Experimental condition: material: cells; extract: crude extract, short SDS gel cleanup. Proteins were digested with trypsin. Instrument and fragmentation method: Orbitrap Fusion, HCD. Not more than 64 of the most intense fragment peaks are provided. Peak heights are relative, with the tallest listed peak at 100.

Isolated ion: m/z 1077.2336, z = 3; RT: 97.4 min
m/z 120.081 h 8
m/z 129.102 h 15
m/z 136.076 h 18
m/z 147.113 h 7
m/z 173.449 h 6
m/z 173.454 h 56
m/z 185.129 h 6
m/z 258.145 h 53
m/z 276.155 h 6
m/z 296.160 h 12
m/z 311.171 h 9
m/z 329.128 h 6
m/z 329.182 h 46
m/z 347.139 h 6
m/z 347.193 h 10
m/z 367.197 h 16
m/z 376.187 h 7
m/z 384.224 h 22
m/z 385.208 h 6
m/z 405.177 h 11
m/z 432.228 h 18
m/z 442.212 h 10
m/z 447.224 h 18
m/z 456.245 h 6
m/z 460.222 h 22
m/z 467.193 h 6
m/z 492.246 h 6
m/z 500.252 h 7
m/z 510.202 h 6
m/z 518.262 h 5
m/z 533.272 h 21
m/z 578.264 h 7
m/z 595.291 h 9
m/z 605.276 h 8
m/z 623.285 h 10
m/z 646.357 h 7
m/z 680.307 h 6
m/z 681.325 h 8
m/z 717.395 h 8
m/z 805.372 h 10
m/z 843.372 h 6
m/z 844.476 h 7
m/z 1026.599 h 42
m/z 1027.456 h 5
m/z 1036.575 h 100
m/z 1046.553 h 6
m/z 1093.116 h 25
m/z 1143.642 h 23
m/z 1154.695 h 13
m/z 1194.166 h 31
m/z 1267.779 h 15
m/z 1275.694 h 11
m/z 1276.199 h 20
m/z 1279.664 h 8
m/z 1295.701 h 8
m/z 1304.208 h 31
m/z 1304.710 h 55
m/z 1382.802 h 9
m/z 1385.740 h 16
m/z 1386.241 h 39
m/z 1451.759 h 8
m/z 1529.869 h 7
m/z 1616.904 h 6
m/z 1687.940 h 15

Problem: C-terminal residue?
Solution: Lysine, K.

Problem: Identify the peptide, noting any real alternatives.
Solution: {"SGIAMYGYTTLPSSIASFDLKPVLALWAEK": "near certain"}

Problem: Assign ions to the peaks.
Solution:
y1	147.113
y2	276.155
y3	347.193
y4	533.272
y5	646.357
y6	717.395
y9	1026.599
y10	1154.695
y11	1267.779
y12	1382.802
y13	1529.869
y14	1616.904
y15	1687.940
y15^2	844.476
y19^2	1036.575
y20^2	1093.116
y21^2	1143.642
y22^2	1194.166
y23^2	1275.694
y24^2	1304.208
y25^2	1385.740
b3	258.145
b4	329.182
b5	460.222
b6	623.285
b7	680.307
b8	843.372
y1-H2O	129.102
y24-NH3^2	1295.701
b4-H2O	311.171
b5-H2O	442.212
b6-H2O	605.276
b10-H2O	1027.456
a5	432.228
a6	595.291
IA internal	185.129
FDL internal	376.187
LPSS internal	385.208
PSSIA internal	456.245
LWAE internal	500.252
imm F	120.081
imm Y	136.076
y23^2 13C	1276.199
y24^2 13C	1304.710
y25^2 13C	1386.241

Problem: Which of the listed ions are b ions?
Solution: b3, b4, b5, b6, b7 and b8.